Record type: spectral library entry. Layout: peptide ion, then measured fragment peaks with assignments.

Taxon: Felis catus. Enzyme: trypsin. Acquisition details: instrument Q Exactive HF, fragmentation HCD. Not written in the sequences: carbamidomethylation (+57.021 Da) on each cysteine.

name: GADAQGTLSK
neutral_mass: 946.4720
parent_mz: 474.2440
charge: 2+
mzs: [819.42,801.40,714.37,704.40,687.37,669.35,633.36,616.33,615.35,598.32,568.27,558.29,505.30,487.28,470.23,457.28,456.29,455.19,453.24,448.27,430.27,383.19,382.21,372.15,359.19,356.20,355.13,347.23,344.19,341.18,340.16,317.18,315.13,314.14,313.15,308.18,306.15,303.37,297.12,287.13,285.12,280.09,272.16,270.11,269.12,258.11,257.16,257.12,254.15,244.09,240.10,234.14,216.13,204.10,201.12,200.10,199.07,187.07,186.09,183.08,175.12,173.13,172.11,169.06,159.08,158.09,155.08,147.11,141.07,130.09,129.10,129.07,127.09,115.09,110.07,102.06,101.11,101.07,89.07,88.04,86.10,84.08,84.05,74.06,72.08,70.07]
intensities: [14,2,1,15,1,1,12,20,6,2,4,1,37,7,1,2,1,3,2,7,1,3,1,1,5,1,1,14,3,1,1,1,11,1,1,2,2,1,1,10,1,1,1,3,5,2,3,2,5,51,1,36,8,2,5,7,2,19,4,1,12,1,8,2,27,2,5,17,4,8,21,79,1,1,1,1,1,100,2,6,17,18,5,1,2,10]
ann: ["y8","y8-H2O",null,"y7","y7-NH3",null,"y6","y6-NH3","y6-H2O",null,null,null,"y5","y5-H2O",null,null,null,null,null,"y4","y4-H2O",null,null,"int. DAQG","int. GTLS",null,null,"y3","y7-NH3++",null,null,"y6++","b4",null,null,"y6-H2O++",null,null,"b4-H2O","a4",null,null,"int. GTL",null,null,"int. ADA",null,"int. AQG","int. GTL-H2O","b3",null,"y2","y2-H2O",null,"int. LS","int. AQ",null,"int. AD","int. QG",null,null,"int. LS-CO","int. AQ-CO",null,"int. GT","int. QG-CO",null,"y1","int. GT-H2O","y1-NH3","y1-H2O","b2",null,null,null,null,"immonium K","a2",null,"immonium D","immonium L/I","immonium K-NH3","immonium Q-NH3","immonium T",null,null]
How sure: 0.99

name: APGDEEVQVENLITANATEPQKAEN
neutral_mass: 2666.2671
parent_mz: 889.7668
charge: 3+
mzs: [1468.71,1371.68,1281.59,1274.63,1207.69,1168.52,1159.60,1141.57,1080.48,1062.55,1054.47,925.43,916.44,854.39,847.45,826.36,797.38,755.32,734.87,734.37,715.32,698.30,686.35,670.31,669.32,655.34,641.30,627.26,605.78,599.23,584.31,580.30,567.28,554.29,536.29,528.19,510.18,504.28,482.19,470.19,463.22,461.24,444.21,425.25,421.25,413.68,407.24,399.15,389.25,358.17,357.18,356.19,354.21,343.16,341.14,339.17,337.19,337.15,329.18,313.15,311.14,310.14,287.14,283.14,270.11,269.12,257.16,244.09,243.15,240.13,239.15,229.12,228.13,227.07,226.12,226.08,215.14,213.09,201.12,201.09,200.14,198.12,197.13,195.11,186.09,185.09,183.11,175.12,173.09,169.10,159.09,158.09,155.08,147.11,145.10,141.10,136.08,133.06,129.10,126.06]
intensities: [5,15,9,8,5,19,57,4,10,7,11,19,6,7,10,24,4,9,100,12,5,14,47,7,10,5,16,11,5,10,6,16,4,21,4,16,6,5,4,4,5,17,4,17,5,5,7,12,17,7,8,5,41,9,6,4,7,5,7,4,5,35,7,19,17,6,4,23,5,8,5,15,13,10,48,11,6,13,13,5,9,7,7,5,8,8,6,15,14,6,4,4,7,5,5,8,17,20,12,6]
ann: [null,null,"b12",null,null,"b11",null,null,null,null,"b10","b9","y8",null,null,"b8","y7-H2O",null,null,null,null,"b7","y6","a7","y6-NH3",null,null,"int. PGDEEV",null,"b6",null,null,null,"int. PQKAE",null,"int. PGDEE",null,null,null,"b5",null,"y4","y4-NH3","int. PQKA",null,null,null,"int. PGDE",null,"int. TANA","int. EVQ",null,"int. PQK","int. VEN","b4","int. EVQ-H2O",null,null,"int. KAE","a4",null,null,"int. TAN",null,"int. PGD","int. TAN-H2O",null,"y2-H2O",null,null,null,null,null,null,"b3",null,null,null,null,null,null,"a3",null,null,null,null,null,null,null,"b2",null,null,null,null,null,"a2",null,"y1",null,null]
How sure: 0.99

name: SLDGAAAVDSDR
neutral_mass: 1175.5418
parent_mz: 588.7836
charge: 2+
mzs: [1020.55,977.41,976.44,923.49,914.52,866.47,862.40,861.42,804.38,786.46,769.42,733.34,731.43,720.36,663.33,662.31,656.38,618.35,599.34,591.27,528.31,517.30,510.78,493.24,492.21,462.25,433.74,429.25,428.14,425.74,404.21,398.20,387.19,386.20,385.21,383.12,381.18,377.18,372.22,371.19,365.18,365.11,357.19,339.17,317.18,314.57,314.10,276.16,275.17,274.19,270.15,269.13,258.15,258.11,252.13,245.08,244.09,242.15,241.08,240.13,233.13,228.13,227.07,218.15,217.08,215.14,204.13,202.08,201.12,199.14,199.07,197.13,187.14,187.11,186.12,181.06,175.12,173.13,173.06,171.15,171.08,158.09,157.10,155.08,147.11,136.08,130.09,129.10,129.07,127.09,120.08,112.09,110.07,102.06,101.07,87.06,86.10,86.06,84.08,84.05]
intensities: [3,1,9,24,2,16,2,8,2,2,53,8,2,3,2,7,8,10,3,2,6,7,17,3,2,4,100,21,2,3,2,2,9,5,23,2,2,11,6,2,2,2,2,2,7,1,1,5,2,2,1,2,8,5,3,2,3,4,2,2,3,2,7,2,2,3,14,6,12,2,7,2,2,2,4,6,17,39,3,2,7,3,3,52,16,1,8,41,2,17,6,2,2,8,6,2,20,8,15,9]
ann: [null,null,"y10",null,null,null,null,"y9","y8",null,null,"y7",null,null,null,"y6",null,null,null,"y5",null,null,null,null,"y4",null,null,null,null,null,null,null,null,null,null,null,null,"y3",null,null,null,null,null,null,null,null,null,null,null,null,null,null,null,null,null,null,null,null,null,null,null,null,null,null,null,null,null,null,"b2",null,null,null,null,null,null,null,"y1","a2",null,null,null,"y1-NH3",null,null,null,null,null,null,null,null,null,"immonium R-NH3",null,null,null,null,"immonium L/I",null,null,null]
How sure: 0.99